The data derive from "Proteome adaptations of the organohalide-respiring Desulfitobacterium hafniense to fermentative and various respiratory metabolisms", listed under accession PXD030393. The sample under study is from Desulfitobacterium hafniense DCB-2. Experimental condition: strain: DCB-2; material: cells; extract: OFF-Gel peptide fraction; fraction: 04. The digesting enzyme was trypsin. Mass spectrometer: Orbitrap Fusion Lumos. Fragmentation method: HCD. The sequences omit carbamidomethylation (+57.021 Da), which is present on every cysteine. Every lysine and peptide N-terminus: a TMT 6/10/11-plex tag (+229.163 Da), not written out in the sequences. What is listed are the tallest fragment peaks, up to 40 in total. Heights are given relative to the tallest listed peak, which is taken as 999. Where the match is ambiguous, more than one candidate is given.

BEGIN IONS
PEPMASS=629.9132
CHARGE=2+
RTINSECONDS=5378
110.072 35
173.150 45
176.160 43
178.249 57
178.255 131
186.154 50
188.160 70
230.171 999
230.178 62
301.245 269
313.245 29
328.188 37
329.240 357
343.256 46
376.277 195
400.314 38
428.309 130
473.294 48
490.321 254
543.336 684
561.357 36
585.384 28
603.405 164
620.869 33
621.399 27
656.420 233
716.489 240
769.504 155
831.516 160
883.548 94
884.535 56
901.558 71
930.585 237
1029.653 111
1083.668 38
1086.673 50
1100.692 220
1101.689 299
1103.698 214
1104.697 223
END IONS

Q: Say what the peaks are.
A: 376.277 y1, 490.321 y2, 603.405 y3, 716.489 y4, 831.516 y5, 930.585 y6, 329.240 b1, 428.309 b2, 543.336 b3, 656.420 b4, 769.504 b5, 883.548 b6, 473.294 y2-NH3, 301.245 a1, 400.314 a2, 621.399 precursor-NH3++, 328.188 internal-VDI, 230.171 intact tag

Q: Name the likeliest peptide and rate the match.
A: VVDIINK - 99%

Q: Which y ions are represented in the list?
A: y1, y2, y3, y4, y5 and y6.

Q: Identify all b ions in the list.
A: b1, b2, b3, b4, b5 and b6.